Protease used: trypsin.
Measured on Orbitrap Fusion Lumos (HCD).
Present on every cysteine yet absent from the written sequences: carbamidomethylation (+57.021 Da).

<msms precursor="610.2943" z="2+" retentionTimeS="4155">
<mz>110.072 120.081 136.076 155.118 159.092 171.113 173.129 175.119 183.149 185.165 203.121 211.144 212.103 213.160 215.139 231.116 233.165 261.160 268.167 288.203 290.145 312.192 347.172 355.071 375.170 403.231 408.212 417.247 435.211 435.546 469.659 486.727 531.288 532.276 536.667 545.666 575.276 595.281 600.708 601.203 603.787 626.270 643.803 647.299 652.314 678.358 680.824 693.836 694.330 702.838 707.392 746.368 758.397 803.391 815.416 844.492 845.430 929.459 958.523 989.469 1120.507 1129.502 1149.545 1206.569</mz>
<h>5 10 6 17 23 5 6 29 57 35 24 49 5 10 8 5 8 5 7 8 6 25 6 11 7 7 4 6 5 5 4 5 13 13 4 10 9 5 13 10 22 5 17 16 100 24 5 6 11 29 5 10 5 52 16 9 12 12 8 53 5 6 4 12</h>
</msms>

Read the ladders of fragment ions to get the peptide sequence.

Precursor (2+) at m/z 610.2943: neutral mass 1218.574 Da.

With water plus a proton (19.018) as the starting point, the y ladder from the C-terminus reads:
y1 175.119: +156.101 = R
y2 288.203: +113.084 = L/I
y3 417.247: +129.044 = E
y4 532.276: +115.029 = D
y5 647.299: +115.023 = D
y6 746.368: +99.069 = V
y7 803.391: +57.023 = G
y8 989.469: +186.078 = W
y9 1120.507: +131.038 = M
From the last y ion to the intact peptide (MH+): 99.07 = V

The spectrum is assigned to VMWGVDDEIR, calculated mass 1218.570 Da. Caveat: nothing in these steps tells L from I.

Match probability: 0.99
Annotated peaks:
* 159.09 = imm(W)
* 175.12 = y1
* 203.12 = a2
* 231.12 = b2
* 288.20 = y2
* 417.25 = y3
* 486.73 = y8-NH3^2
* 532.28 = y4
* 647.30 = y5
* 746.37 = y6
* 803.39 = y7
* 989.47 = y8
* 1120.51 = y9
Probable co-eluting peptide: VLPLTPGGYNHFQLDR (3+, m/z 609.66): b2 213.16, y2 290.15, y3 403.23, y4 531.29, y5 678.36, y6 815.42, y7 929.46, y9 1149.55, y10 1206.57